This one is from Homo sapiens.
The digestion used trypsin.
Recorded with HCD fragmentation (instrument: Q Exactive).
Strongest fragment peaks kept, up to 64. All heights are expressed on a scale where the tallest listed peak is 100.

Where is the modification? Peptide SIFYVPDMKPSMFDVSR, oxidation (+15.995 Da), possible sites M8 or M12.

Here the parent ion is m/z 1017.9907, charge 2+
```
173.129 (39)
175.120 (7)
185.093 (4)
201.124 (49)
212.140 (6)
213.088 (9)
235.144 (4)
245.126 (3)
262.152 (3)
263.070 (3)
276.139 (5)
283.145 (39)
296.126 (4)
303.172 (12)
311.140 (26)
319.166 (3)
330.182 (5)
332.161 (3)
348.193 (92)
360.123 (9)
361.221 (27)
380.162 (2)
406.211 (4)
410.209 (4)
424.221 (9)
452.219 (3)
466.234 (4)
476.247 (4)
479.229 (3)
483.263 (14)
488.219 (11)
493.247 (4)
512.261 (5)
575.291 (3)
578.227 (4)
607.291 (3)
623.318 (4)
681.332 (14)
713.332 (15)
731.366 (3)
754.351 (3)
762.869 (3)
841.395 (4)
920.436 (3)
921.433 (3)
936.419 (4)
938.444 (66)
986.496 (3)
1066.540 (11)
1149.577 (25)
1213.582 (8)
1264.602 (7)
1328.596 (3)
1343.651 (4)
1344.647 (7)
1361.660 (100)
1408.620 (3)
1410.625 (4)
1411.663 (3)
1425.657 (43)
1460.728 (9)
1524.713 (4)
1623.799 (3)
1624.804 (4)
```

It is M8, and not M12, that fits y7 at 841.395, y8 at 938.444 and y9 at 1066.540. Assigned site M8: SIFYVPDM(ox)KPSMFDVSR.

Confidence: confident
Interpreted peaks:
1361.660 y12-64
348.193 b3
938.444 y8
201.124 b2
1425.657 y12
283.145 int. FY-28
173.129 a2
361.221 y3
311.140 int. FY
1149.577 y10-64
713.332 y12(2+)
681.332 y12-64(2+)
1066.540 y9
488.219 int. PDM(ox)K
1460.728 y13-64
360.123 int. PDM(ox)
213.088 int. PD
1213.582 y10
175.120 y1
1264.602 b11-17
330.182 b3-18
276.139 int. M(ox)K
841.395 y7
1624.804 y14-64 iso1
623.318 y5
476.247 y4
578.227 int. PSMFD
1524.713 y13
493.247 b4-18
410.209 int. FYV
185.093 int. PS
921.433 y8-18 iso1
920.436 y8-18
1408.620 y12-17
575.291 y10-64(2+)
1328.596 y11
762.869 y13(2+)
262.152 y2
1623.799 y14-64
245.126 y2-17
607.291 y10(2+)
263.070 int. DM(ox)